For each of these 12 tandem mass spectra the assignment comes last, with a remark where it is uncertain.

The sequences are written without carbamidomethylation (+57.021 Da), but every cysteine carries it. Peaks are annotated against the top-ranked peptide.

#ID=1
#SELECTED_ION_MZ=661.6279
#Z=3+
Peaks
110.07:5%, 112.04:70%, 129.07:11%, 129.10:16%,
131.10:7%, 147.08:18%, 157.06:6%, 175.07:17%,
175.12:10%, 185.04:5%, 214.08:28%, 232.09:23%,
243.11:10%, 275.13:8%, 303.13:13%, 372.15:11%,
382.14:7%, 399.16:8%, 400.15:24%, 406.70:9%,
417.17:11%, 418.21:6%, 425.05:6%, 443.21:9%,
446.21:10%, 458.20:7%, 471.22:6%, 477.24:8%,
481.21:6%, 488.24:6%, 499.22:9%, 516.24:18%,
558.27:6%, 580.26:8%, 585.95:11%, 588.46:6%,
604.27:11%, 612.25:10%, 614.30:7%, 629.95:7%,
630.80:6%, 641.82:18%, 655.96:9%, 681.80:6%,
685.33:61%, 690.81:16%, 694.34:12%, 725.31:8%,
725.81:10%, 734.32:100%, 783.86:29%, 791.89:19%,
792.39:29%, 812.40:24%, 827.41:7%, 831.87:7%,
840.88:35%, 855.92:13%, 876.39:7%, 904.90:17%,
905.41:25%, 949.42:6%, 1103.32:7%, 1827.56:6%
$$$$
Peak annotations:
  175.12 y1 +R
  477.24 y4 +QSS
  614.30 y5 +H
  812.40 y7 +PT
  406.70 y7^2
  690.81 y12^2
  734.32 y13^2 +S
  783.86 y14^2 +V
  840.88 y15^2 +N
  876.39 y16^2 +A
  175.07 b2 +SS
  232.09 b3 +G
  303.13 b4 +A
  417.17 b5 +N
  516.24 b6 +V
  641.82 y12-H3PO4^2
  681.80 y12-H2O^2
  685.33 y13-H3PO4^2
  725.31 y13-H2O^2
  725.81 y13-NH3^2
  791.89 y15-H3PO4^2
  831.87 y15-H2O^2
  827.41 y16-H3PO4^2
  157.06 b2-H2O
  214.08 b3-H2O
  399.16 b5-H2O
  400.15 b5-NH3
  499.22 b6-NH3
  147.08 a2
  275.13 a4
  488.24 a6
  655.96 precursor-NH3^3
  129.07 GA internal
  243.11 GAN internal
  110.07 imm(H)
  792.39 y15-H3PO4^2+i
Assignment: SSGANVSGSSRT[Phospho]PTHQSSR
Estimated confidence: 0.60
Not ruled out: SSGANVSGS[Phospho]SRTPTHQSSR (0.20); SSGANVSGSS[Phospho]RTPTHQSSR (0.20)

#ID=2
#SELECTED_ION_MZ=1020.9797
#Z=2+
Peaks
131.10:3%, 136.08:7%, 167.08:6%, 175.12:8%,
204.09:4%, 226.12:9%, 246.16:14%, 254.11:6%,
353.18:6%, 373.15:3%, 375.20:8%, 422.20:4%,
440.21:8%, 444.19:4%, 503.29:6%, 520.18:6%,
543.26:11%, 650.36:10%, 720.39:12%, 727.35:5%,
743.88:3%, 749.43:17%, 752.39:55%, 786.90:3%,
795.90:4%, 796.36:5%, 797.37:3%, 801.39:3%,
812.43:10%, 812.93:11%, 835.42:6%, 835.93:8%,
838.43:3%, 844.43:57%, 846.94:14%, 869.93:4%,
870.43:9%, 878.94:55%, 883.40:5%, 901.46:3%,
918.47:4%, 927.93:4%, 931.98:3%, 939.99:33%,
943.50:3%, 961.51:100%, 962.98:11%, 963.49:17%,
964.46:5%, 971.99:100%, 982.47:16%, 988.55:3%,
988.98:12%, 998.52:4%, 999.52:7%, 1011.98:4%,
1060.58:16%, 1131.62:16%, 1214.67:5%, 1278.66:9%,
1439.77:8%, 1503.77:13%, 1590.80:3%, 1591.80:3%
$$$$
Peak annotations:
  175.12 y1 +R
  246.16 y2 +A
  375.20 y3 +E
  503.29 y4 +K
  650.36 y5 +F
  749.43 y6 +V
  961.51 y8 +PD
  1060.58 y9 +V
  1131.62 y10 +A
  1278.66 y11 +M[Oxidation]
  1503.77 y13 +PQ
  752.39 y13^2
  1590.80 y14 +S
  795.90 y14^2
  844.43 y15^2 +P
  927.93 y16^2 +S[Phospho]
  943.50 y8-H2O
  1214.67 y11-CH4SO
  1439.77 y13-CH4SO
  720.39 y13-CH4SO^2
  743.88 y13-NH3^2
  786.90 y14-H2O^2
  812.43 y15-CH4SO^2
  835.42 y15-H2O^2
  878.94 y16-H3PO4^2
  353.18 b4-H3PO4
  440.21 b5-H3PO4
  520.18 b5-H2O
  883.40 b9-H3PO4
  982.47 b10-H3PO4
  971.99 precursor-H3PO4^2
  988.98 precursor-CH4SO^2
  1011.98 precursor-H2O^2
  226.12 PQ internal
  373.15 PQM[Oxidation] internal
  444.19 PQM[Oxidation]A internal
  543.26 PQM[Oxidation]AV internal
  812.93 y15-CH4SO^2+i
  835.93 y15-H2O^2+i
  1591.80 y14+i
Assignment: SVS[Phospho]PSPQM[Oxidation]AVPDVFKEAR
Estimated confidence: 0.90
Not ruled out: SVSPS[Phospho]PQM[Oxidation]AVPDVFKEAR (0.10)
Elemental formula: C85H138N23O31PS

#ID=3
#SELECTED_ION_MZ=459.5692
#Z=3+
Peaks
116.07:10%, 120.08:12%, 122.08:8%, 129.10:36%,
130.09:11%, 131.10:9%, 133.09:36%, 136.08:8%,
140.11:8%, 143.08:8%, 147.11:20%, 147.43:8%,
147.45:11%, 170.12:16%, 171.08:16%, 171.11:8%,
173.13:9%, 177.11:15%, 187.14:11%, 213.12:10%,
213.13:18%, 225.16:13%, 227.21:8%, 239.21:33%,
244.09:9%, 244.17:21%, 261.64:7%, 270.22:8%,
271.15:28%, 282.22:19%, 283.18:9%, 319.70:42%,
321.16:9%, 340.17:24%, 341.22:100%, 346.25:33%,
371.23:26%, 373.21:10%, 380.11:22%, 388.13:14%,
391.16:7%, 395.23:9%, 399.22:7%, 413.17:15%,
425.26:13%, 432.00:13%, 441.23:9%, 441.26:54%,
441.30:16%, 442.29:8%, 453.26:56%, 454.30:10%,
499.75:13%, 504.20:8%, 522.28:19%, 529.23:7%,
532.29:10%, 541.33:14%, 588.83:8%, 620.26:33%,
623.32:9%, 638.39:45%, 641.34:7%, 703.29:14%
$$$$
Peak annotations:
  147.11 y1 +K
  244.17 y2 +P
  341.22 y3 +P
  171.11 y3^2
  454.30 y4 +L
  541.33 y5 +S
  638.39 y6 +P
  319.70 y6^2
  271.15 b2 +RN
  129.10 y1-H2O
  130.09 y1-NH3
  340.17 b3-H3PO4
  453.26 b4-H3PO4
  620.26 b5-H2O
  641.34 b6-H3PO4
  395.23 PSLP internal
  399.22 ISTP internal
Assignment: RNS[Phospho]ISTPSLPPK
Estimated confidence: 0.95
Elemental formula: C56H98N17O21P

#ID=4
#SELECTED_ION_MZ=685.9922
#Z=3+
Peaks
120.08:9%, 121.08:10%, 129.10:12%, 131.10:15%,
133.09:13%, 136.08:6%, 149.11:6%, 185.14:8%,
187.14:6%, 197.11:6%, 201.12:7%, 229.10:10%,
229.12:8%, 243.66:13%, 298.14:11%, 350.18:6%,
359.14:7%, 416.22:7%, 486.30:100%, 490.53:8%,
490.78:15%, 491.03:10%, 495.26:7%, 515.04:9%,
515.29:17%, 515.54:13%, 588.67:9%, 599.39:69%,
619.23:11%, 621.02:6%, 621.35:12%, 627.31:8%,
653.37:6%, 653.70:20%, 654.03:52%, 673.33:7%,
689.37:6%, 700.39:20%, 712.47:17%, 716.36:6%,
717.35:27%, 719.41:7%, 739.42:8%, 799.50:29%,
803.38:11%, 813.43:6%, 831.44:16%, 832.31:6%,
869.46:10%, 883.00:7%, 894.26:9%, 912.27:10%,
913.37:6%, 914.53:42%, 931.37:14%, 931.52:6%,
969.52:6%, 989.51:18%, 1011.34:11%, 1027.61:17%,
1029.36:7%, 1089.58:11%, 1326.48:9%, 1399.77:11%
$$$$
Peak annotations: -
Assignment: unidentified

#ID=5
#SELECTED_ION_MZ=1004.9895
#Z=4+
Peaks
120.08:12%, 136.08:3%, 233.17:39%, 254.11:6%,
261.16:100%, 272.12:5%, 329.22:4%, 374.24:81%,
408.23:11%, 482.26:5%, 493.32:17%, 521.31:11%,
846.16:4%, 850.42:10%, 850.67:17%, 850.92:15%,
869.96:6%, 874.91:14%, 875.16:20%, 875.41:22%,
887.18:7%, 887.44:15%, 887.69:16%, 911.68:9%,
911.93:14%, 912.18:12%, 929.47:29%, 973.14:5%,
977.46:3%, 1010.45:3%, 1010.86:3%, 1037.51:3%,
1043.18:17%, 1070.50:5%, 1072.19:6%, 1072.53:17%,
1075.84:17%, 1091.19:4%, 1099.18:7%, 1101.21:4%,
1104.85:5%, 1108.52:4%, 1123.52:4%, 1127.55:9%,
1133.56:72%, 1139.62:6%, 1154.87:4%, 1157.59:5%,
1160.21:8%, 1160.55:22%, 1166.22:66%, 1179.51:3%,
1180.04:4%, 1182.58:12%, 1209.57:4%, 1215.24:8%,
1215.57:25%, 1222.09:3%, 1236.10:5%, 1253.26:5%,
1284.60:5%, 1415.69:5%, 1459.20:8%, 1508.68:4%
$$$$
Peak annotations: -
Assignment: no confident match

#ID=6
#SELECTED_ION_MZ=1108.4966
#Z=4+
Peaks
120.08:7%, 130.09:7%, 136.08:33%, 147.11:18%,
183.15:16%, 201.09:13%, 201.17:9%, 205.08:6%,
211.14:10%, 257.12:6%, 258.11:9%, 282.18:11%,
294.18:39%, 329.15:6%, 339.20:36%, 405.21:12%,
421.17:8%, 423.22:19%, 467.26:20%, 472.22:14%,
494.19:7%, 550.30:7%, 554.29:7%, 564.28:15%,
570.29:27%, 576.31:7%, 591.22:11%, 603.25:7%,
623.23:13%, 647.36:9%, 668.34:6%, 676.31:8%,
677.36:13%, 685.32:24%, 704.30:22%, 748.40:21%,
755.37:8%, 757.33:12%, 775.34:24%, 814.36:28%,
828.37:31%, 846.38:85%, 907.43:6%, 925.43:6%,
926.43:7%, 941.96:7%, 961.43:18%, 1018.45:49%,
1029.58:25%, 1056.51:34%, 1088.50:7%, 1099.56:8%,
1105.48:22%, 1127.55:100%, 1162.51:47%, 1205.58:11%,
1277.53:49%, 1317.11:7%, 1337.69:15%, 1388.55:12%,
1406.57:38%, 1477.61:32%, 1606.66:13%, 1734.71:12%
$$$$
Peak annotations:
  147.11 y1 +K
  294.18 y2 +F
  423.22 y3 +E
  570.29 y4 +F
  685.32 y5 +D
  814.36 y6 +E
  961.43 y7 +F
  1018.45 y8 +G
  1105.48 y9 +S
  1162.51 y10 +G
  1277.53 y11 +D
  1406.57 y12 +E
  1477.61 y13 +A
  1606.66 y14 +E
  1734.71 y16 +GA
  591.22 b5
  704.30 b6 +L
  775.34 b7 +A
  846.38 b8 +A
  1056.51 b10 +PL
  1127.55 b11 +A
  1337.69 b13 +PI
  130.09 y1-NH3
  405.21 y3-H2O
  472.22 y7-H2O^2
  1388.55 y12-H2O
  677.36 b7-H3PO4
  757.33 b7-H2O
  748.40 b8-H3PO4
  828.37 b8-H2O
  1029.58 b11-H3PO4
  676.31 a6
  1099.56 a11
  183.15 PL-CO internal
  201.09 AE internal
  211.14 PL internal
  257.12 QQ internal
  258.11 GAE internal
  282.18 APL internal
  329.15 GAEA internal
  339.20 PQL internal
  421.17 YGAE internal
  467.26 PIQQ internal
  554.29 PIQQS internal
  603.25 PS[Phospho]PQL internal
  668.34 PIQQSN internal
  120.08 imm(F)
  136.08 imm(Y)
Assignment: TPS[Phospho]PQLAAPLAPIQQSNSSTYVSDYGAEAEDGSGFEDFEFK
Estimated confidence: 0.75
Not ruled out: T[Phospho]PSPQLAAPLAPIQQSNSSTYVSDYGAEAEDGSGFEDFEFK (0.25)

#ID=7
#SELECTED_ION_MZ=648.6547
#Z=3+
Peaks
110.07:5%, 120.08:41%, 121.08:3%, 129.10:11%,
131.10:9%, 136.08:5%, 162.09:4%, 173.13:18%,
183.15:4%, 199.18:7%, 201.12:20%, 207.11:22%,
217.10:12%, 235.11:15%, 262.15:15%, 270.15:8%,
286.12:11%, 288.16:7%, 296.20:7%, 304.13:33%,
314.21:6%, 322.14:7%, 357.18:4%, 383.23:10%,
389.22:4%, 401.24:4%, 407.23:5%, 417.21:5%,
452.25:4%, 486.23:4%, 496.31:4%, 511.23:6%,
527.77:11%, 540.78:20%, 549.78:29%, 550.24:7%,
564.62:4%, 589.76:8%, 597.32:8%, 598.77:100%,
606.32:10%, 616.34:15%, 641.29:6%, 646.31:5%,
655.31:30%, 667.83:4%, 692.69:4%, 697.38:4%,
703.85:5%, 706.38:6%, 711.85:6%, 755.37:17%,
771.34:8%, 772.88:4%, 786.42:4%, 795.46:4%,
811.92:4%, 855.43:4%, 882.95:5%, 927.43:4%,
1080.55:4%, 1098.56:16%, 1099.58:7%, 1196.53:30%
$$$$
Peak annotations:
  262.15 y2 +SR
  616.34 y5 +PKE
  550.24 y9^2
  1196.53 y10 +P
  598.77 y10^2
  655.31 y11^2 +L
  711.85 y12^2 +L
  755.37 y13^2 +S
  811.92 y14^2 +L
  855.43 y15^2 +S
  235.11 b2 +FS
  322.14 b3 +S
  786.42 y7-H3PO4
  1098.56 y10-H3PO4
  549.78 y10-H3PO4^2
  589.76 y10-H2O^2
  606.32 y11-H3PO4^2
  646.31 y11-H2O^2
  706.38 y13-H3PO4^2
  217.10 b2-H2O
  304.13 b3-H2O
  417.21 b4-H2O
  207.11 a2
  173.13 SL-CO internal
  201.12 SL internal
  270.15 SSL-H2O internal
  288.16 SSL internal
  296.20 LSL-H2O internal
  314.21 LSL internal
  401.24 SLSL internal
  120.08 imm(F)
Assignment: FSSLSLLPSQTS[Phospho]PKESR
Estimated confidence: 0.80
Not ruled out: FSSLSLLPSQT[Phospho]SPKESR (0.10); FSSLSLLPS[Phospho]QTSPKESR (0.05)

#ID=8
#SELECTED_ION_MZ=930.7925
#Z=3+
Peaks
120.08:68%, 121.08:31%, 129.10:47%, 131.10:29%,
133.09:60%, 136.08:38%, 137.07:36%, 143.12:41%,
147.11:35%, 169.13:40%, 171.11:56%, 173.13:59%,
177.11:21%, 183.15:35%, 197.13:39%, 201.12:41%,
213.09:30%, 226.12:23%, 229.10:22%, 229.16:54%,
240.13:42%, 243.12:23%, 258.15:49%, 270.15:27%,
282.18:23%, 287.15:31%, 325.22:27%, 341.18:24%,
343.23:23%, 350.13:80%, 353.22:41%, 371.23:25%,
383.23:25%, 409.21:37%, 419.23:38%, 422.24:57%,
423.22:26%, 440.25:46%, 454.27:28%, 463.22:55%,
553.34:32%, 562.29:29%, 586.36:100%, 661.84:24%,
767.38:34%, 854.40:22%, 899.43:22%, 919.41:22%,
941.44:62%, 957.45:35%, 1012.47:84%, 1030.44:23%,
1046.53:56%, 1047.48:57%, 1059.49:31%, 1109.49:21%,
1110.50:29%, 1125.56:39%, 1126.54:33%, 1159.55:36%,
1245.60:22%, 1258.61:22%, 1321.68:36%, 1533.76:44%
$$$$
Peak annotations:
  147.11 y1 +K
  586.36 y5
  854.40 y7 +S[Phospho]T
  941.44 y8 +S
  1012.47 y9 +A
  1125.56 y10 +L
  1321.68 y12 +PV
  1533.76 y14 +PD
  767.38 y14^2
  350.13 b3 +SDF
  463.22 b4 +I
  562.29 b5 +V
  919.41 b8 +NEN
  1047.48 b9 +Q
  129.10 y1-H2O
  343.23 y3-H2O
  1030.44 b9-NH3
  371.23 VLAS internal
  409.21 PDPV internal
  423.22 PLPD internal
  440.25 PQTI internal
  120.08 imm(F)
  1126.54 y10+i
Assignment: SDFIVNENQPLPDPVLASS[Phospho]TPQTIK
Estimated confidence: 0.55
Not ruled out: SDFIVNENQPLPDPVLASST[Phospho]PQTIK (0.35); SDFIVNENQPLPDPVLAS[Phospho]STPQTIK (0.05)

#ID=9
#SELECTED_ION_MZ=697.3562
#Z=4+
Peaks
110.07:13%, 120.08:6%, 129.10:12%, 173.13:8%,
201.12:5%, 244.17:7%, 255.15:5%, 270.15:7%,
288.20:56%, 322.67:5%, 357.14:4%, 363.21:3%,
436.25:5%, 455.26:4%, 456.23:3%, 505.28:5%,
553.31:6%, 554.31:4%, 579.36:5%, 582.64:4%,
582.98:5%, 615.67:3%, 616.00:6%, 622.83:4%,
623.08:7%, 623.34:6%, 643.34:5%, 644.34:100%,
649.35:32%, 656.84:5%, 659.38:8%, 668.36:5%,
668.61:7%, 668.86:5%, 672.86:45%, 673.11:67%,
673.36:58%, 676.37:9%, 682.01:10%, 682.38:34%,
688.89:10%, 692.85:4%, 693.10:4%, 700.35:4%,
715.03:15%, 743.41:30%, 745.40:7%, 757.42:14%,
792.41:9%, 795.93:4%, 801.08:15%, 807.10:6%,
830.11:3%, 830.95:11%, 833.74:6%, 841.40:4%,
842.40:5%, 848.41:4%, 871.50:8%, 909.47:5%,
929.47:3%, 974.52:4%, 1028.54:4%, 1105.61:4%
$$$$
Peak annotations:
  288.20 y2 +LR
  644.34 y6
  322.67 y6^2
  743.41 y7 +V
  871.50 y8 +K
  436.25 y8^2
  1105.61 y10 +PH
  553.31 y10^2
  688.89 y13^2 +SAL
  757.42 y14^2 +H
  505.28 y14^3
  830.95 y15^2 +F
  554.31 y15^3
  974.52 y18^2 +TSV
  745.40 y22^3
  807.10 y24^3 +GK
  201.12 b2 +SL
  841.40 b17^2
  682.01 b20^3 +PHK
  715.03 b21^3 +V
  833.74 b25^3
  270.15 b3-H3PO4
  455.26 b5-H3PO4
  929.47 b11-H3PO4
  1028.54 b12-H3PO4
  656.84 b14-H3PO4^2
  700.35 b15-H3PO4^2
  792.41 b17-H3PO4^2
  909.47 b19-H3PO4^2
  173.13 a2
  672.86 precursor-H3PO4^4
  692.85 precursor-H2O^4
  693.10 precursor-NH3^4
  357.14 PSGD internal
  363.21 PHK internal
  110.07 imm(H)
  120.08 imm(F)
  673.11 precursor-H3PO4^4+i
  673.36 precursor-H3PO4^4+2i
Assignment: SLS[Phospho]GKGSAATSVFHSALPHKVPSGDLR
Estimated confidence: 0.55
Not ruled out: S[Phospho]LSGKGSAATSVFHSALPHKVPSGDLR (0.20); SLSGKGS[Phospho]AATSVFHSALPHKVPSGDLR (0.15)

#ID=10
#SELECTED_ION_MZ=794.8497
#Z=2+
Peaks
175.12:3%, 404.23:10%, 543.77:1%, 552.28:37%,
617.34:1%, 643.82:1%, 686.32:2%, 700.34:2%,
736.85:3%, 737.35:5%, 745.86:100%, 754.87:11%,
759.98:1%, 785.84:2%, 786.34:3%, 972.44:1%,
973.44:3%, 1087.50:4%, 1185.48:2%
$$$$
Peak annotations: -
Assignment: no confident match

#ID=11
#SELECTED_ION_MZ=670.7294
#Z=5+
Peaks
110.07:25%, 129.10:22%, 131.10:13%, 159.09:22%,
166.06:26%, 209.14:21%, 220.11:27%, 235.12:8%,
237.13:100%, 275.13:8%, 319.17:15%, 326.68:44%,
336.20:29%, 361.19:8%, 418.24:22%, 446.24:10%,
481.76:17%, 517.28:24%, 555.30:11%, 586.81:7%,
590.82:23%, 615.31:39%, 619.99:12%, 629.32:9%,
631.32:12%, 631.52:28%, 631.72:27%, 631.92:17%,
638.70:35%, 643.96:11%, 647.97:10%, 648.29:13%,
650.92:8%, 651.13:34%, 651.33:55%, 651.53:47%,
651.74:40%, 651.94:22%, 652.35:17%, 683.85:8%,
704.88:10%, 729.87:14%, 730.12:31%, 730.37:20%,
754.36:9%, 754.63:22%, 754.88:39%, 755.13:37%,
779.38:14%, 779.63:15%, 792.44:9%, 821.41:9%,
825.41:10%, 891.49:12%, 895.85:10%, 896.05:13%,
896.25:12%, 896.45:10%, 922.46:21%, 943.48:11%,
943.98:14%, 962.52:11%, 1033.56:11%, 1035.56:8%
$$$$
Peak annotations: -
Assignment: none found

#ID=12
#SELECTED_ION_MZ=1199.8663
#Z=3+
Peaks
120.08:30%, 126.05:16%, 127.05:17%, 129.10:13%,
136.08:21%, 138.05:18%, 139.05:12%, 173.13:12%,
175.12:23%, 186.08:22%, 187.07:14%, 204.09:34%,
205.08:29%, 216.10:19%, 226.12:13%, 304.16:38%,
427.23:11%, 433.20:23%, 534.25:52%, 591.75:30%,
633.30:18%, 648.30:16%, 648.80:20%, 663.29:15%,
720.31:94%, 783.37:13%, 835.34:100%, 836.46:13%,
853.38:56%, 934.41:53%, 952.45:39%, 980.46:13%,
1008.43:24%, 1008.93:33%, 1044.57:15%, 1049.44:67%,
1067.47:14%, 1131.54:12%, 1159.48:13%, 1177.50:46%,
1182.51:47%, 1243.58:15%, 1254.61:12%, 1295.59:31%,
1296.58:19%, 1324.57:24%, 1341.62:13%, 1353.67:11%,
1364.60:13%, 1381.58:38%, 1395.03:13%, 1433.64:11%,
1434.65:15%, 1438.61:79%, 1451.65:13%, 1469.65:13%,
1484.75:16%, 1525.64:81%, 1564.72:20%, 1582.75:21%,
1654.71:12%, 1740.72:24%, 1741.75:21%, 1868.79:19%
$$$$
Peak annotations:
  175.12 y1 +R
  304.16 y2 +E
  433.20 y3 +E
  534.25 y4 +T
  663.29 y5 +E
  720.31 y6 +G
  835.34 y7 +D
  934.41 y8 +V
  1049.44 y9 +D
  1177.50 y10 +Q
  1324.57 y11 +F
  1381.58 y12 +G
  1438.61 y13 +G
  1525.64 y14 +S
  1740.72 y16 +SQ
  1868.79 y18 +GA
  1008.43 y19^2 +F
  853.38 b8
  952.45 b9 +V
  1067.47 b10 +D
  1182.51 b11 +D
  591.75 b11^2
  1295.59 b12 +L
  648.30 b12^2
  1469.65 b14 +SS
  1582.75 b15 +I
  1159.48 y10-H2O
  427.23 b5-H3PO4
  1364.60 b13-H2O
  1451.65 b14-H2O
  1484.75 b15-H3PO4
  1564.72 b15-H2O
  783.37 b15-NH3^2
  187.07 GE internal
  216.10 TN internal
  120.08 imm(F)
  648.80 b12^2+i
  1008.93 y19^2+i
  1296.58 b12+i
  1741.75 y16+i
Assignment: KAS[Phospho]SATNIVDDLSSIFGASQSGGFQDVDGETEER
Estimated confidence: 0.40
Not ruled out: KASS[Phospho]ATNIVDDLSSIFGASQSGGFQDVDGETEER (0.35); KASSAT[Phospho]NIVDDLSSIFGASQSGGFQDVDGETEER (0.25)

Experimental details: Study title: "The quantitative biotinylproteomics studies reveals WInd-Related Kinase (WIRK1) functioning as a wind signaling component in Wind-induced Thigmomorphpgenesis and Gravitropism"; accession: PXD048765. The biological material was derived from Arabidopsis thaliana. Aerial tissue urea extraction, streptavidin enrichment of biotinylproteins, SDS-PAGE in-gel trypsin digestion, streptavidin enrichment of biotinylpeptides, C18 nanoLC, Orbitrap Fusion Lumos, HCD, data-dependent acquisition. Analysis was carried out on Orbitrap Fusion Lumos.